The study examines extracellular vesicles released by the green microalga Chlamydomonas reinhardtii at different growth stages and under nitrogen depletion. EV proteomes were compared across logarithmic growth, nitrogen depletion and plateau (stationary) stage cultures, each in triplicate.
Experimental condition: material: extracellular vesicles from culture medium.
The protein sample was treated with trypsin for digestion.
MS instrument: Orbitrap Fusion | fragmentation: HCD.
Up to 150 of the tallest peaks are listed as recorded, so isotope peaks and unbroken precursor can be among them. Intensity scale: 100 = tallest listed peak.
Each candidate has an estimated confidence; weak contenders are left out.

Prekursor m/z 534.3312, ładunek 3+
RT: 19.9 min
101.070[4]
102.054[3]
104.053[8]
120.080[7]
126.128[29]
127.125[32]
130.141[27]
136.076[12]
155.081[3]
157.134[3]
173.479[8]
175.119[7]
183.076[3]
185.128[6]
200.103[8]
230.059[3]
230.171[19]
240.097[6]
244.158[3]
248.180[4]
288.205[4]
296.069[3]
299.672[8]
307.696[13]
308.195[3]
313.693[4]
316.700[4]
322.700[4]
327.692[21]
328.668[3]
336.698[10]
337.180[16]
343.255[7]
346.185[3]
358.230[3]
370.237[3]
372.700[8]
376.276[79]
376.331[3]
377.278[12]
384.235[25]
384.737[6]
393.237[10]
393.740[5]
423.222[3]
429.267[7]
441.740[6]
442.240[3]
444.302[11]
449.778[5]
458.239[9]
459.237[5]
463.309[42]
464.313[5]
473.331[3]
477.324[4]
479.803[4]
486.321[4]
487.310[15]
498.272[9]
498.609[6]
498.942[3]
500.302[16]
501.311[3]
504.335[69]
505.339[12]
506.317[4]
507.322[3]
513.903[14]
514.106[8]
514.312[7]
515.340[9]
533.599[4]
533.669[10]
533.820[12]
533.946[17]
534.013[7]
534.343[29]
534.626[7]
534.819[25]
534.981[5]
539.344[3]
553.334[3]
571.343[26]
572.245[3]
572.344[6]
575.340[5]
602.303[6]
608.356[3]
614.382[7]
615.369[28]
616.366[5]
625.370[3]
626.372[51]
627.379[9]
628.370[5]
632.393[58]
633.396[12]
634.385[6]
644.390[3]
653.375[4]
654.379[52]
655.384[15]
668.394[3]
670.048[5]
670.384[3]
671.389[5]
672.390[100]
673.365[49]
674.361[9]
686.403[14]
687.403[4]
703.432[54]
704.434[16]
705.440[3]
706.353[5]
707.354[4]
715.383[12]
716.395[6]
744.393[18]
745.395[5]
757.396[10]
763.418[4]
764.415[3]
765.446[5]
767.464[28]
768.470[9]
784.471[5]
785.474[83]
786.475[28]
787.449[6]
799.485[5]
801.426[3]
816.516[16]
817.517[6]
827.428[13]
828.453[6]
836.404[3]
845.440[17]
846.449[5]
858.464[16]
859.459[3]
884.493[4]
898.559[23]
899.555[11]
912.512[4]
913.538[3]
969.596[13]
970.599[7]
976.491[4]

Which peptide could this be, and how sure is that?
(+229.16)-QAAATILAQQK(+229.16) - very strong, 99%

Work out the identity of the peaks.
| m/z | ion |
|---|---|
| 672.390 | b5 |
| 785.474 | b6 |
| 376.276 | y1 |
| 504.335 | y2 |
| 632.393 | y3 |
| 703.432 | y4 |
| 654.379 | b5-18 |
| 127.125 | reporter ion |
| 126.128 | reporter ion |
| 615.369 | y3-17 |
| 767.464 | b6-18 |
| 786.475 | b6 isotope |
| 130.141 | reporter ion |
| 571.343 | b4 |
| 898.559 | b7 |
| 230.171 | tag ion |
| 500.302 | b3 |
| 704.434 | y4 isotope |
| 816.516 | y5 |
| 655.384 | b5-18 isotope |
| 487.310 | y2-17 |
| 686.403 | y4-17 |
| 969.596 | b8 |
| 633.396 | y3 isotope |
| 505.339 | y2 isotope |
| 377.278 | y1 isotope |
| 899.555 | b7 isotope |
| 768.470 | b6-18 isotope |
| 200.103 | int(AQ) |
| 614.382 | y3-18 |
| 970.599 | b8 isotope |
| 429.267 | b2 |
| 817.517 | y5 isotope |
| 572.344 | b4 isotope |
| 185.128 | int(LA) |
| 616.366 | y3-17 isotope |
| 799.485 | y5-17 |
| 687.403 | y4-17 isotope |
| 486.321 | y2-18 |
| 316.700 | y3^2+ |
| 101.070 | immonium Q |
| 644.390 | a5 |
| 705.440 | y4 2nd isotope |
| 358.230 | b1 |
| 553.334 | b4-18 |
| 157.134 | int(LA-28) |
| 244.158 | y2-17^2+ |

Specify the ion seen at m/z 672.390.
Ion: b5. m/z: 672.390. Corresponds to the first 5 residues (QAAAT), charge 1+.

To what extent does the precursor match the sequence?
Using the theoretical m/z of 534.3311, one obtains an error of +0.2 ppm.

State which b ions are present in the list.
b1, b2, b3, b4, b5, b6, b7 and b8.

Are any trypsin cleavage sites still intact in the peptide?
No missed sites.